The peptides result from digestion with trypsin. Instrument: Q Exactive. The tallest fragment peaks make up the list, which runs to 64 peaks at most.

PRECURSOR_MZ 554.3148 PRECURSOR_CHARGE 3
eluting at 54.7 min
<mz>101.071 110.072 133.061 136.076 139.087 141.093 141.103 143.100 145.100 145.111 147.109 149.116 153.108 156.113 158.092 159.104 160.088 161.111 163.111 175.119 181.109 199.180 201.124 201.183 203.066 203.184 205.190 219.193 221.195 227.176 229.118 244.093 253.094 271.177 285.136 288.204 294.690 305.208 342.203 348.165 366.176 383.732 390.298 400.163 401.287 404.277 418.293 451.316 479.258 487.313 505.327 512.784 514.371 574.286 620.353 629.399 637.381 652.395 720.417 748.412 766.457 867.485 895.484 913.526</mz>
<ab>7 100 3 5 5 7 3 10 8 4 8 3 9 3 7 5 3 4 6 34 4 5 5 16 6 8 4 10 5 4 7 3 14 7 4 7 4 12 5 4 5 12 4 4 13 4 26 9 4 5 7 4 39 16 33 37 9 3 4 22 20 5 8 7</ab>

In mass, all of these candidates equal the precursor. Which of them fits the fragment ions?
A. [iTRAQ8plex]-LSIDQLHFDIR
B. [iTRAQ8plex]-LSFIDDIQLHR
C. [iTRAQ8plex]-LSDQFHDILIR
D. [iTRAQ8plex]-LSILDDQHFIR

Answer: C
Matched b and y ions stand at 4 for A, 4 for B, 14 for C and 4 for D.

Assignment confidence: 0.99
Peak assignments: 101.071 (immonium Q), 110.072 (immonium H), 158.092 (y(1)-NH3), 175.119 (y(1)), 199.180 (int(IL-CO)), 201.124 (int(DI-CO)), 203.066 (int(SD)), 227.176 (int(IL)), 229.118 (int(DI)), 244.093 (int(DQ)), 253.094 (int(HD)), 271.177 (y(2)-NH3), 285.136 (int(FH)), 288.204 (y(2)), 342.203 (int(DIL)), 366.176 (int(HDI)), 383.732 (y(6)++), 390.298 (a(1)), 400.163 (int(FHD)), 401.287 (y(3)), 418.293 (b(1)), 479.258 (int(HDIL)), 487.313 (b(2)-H2O), 505.327 (b(2)), 512.784 (y(8)-NH3++), 514.371 (y(4)), 574.286 (b(7)++), 620.353 (b(3)), 629.399 (y(5)), 720.417 (a(4)), 748.412 (b(4)), 766.457 (y(6)), 867.485 (a(5)), 895.484 (b(5)), 913.526 (y(7))